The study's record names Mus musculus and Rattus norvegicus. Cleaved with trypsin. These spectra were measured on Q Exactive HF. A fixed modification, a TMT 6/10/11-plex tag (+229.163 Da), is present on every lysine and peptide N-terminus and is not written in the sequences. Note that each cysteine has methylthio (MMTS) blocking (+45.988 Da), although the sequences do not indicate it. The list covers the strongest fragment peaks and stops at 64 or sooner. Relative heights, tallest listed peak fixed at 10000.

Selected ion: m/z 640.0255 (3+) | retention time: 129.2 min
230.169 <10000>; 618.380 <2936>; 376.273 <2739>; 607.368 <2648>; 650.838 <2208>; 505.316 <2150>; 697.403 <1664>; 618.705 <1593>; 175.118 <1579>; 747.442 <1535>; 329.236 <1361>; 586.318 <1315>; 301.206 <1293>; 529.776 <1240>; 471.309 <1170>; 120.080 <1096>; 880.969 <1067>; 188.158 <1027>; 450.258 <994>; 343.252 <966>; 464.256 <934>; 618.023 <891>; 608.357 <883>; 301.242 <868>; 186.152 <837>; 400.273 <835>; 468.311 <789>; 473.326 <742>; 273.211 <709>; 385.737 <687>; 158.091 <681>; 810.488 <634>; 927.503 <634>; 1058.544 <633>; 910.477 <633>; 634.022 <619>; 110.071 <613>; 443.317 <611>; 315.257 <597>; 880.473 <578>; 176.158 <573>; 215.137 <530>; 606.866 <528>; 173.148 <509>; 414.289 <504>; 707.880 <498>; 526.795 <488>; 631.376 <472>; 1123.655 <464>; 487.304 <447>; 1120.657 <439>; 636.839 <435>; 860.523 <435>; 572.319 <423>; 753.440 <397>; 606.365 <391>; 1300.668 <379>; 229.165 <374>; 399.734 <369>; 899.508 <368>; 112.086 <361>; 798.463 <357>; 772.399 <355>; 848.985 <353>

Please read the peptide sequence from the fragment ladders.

Taking the precursor at m/z 640.0255 with its charge of 3+, we get a neutral mass of 1917.055 Da.

In the y series, reading runs from the C-terminus and begins at water plus a proton (19.018):
y1 376.273: +357.255 = K(+229.16)
y2 505.316: +129.043 = E
y4 747.442: +242.126 = maybe E + L/I; order not shown
y5 860.523: +113.081 = L/I
Last y ion to MH+: 1057.54 = an unassigned stretch

b-ion series, N-terminus onward, starting at 1.007 (a proton):
b1 329.236: +328.229 = V with the terminal +229.16
b ion 798.463: +469.227 = an unassigned stretch
b ion 927.503: +129.040 = E
b ion 1058.544: +131.041 = M
b ion 1300.668: +242.124 = maybe E + L/I; order not shown
Taking water and the last b ion from MH+ leaves 599.38 = an unassigned stretch

b 1300.668 plus y 747.442 differs from the neutral mass plus two protons by 129.04 = E
b 1300.668 plus y 505.316 differs from the neutral mass plus two protons by 113.09 = L/I

Together the steps give V<gap 469.227>EMLELEK, with each open stretch written as its mass. Leu and Ile weigh the same, so both are written L.

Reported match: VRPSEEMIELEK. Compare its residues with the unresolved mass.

- RPSE: calculated 469.228, observed 469.227
Whole peptide: calculated 1917.065 Da, measured 1917.055.

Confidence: 0.99
Fragment ions:
| m/z | ion |
|---|---|
| 230.169 | cleaved tag |
| 376.273 | y1+ |
| 650.838 | b9++ |
| 505.316 | y2+ |
| 747.442 | y4+ |
| 329.236 | b1+ |
| 586.318 | b8++ |
| 529.776 | b7++ |
| 464.256 | b6++ |
| 301.242 | a1+ |
| 468.311 | b2-NH3+ |
| 927.503 | b6+ |
| 1058.544 | b7+ |
| 910.477 | b6-NH3+ |
| 634.022 | precursor-H2O+++ |
| 487.304 | y2-H2O+ |
| 860.523 | y5+ |
| 1300.668 | b9+ |
| 399.734 | b5++ |
| 899.508 | a6+ |
| 112.086 | immonium R-NH3 |
| 798.463 | b5+ |